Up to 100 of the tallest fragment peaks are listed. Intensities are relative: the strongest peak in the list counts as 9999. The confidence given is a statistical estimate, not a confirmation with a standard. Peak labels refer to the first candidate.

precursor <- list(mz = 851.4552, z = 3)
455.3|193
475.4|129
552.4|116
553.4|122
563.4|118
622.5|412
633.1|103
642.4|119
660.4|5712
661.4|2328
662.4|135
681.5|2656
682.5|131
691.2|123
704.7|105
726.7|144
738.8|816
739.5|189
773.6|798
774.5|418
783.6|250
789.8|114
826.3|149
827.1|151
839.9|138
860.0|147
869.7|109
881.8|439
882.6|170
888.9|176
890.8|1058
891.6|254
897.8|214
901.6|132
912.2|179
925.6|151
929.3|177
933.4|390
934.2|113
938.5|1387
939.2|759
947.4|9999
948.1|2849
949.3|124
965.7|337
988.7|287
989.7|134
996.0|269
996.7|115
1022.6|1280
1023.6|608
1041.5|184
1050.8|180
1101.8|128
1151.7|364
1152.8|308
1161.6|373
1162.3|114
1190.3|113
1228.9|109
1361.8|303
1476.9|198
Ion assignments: y6 = 660.4, y6 iso1 = 661.4, b14-18^2 = 738.8, y7 = 773.6, y7 iso1 = 774.5, b17-18^2 = 881.8, b17^2 = 890.8, b18-18^2 or b18-17^2 = 938.5, b18^2 = 947.4, y9 = 988.7, y9 iso1 = 989.7, b19^2 = 996.0, b22^2 = 1161.6
Potential peptides:
1) ALIGVPEHISFTDLASQLPPSFGR - fairly high, 90%
Formula: C117H182N30O34
Calculated mass: 2551.3435 Da
Cleavages seen: 5 of 23

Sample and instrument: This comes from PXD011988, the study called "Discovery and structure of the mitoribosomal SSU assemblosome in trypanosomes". Source organism: Trypanosoma brucei brucei TREU927. Sample conditions: strain: TREU927; material: affinity-purified mitoribosomal small subunit assembly intermediate. Protein digestion was performed with trypsin. Instrument used: LTQ Orbitrap Elite. Fragment tolerance: 0.5 m/z.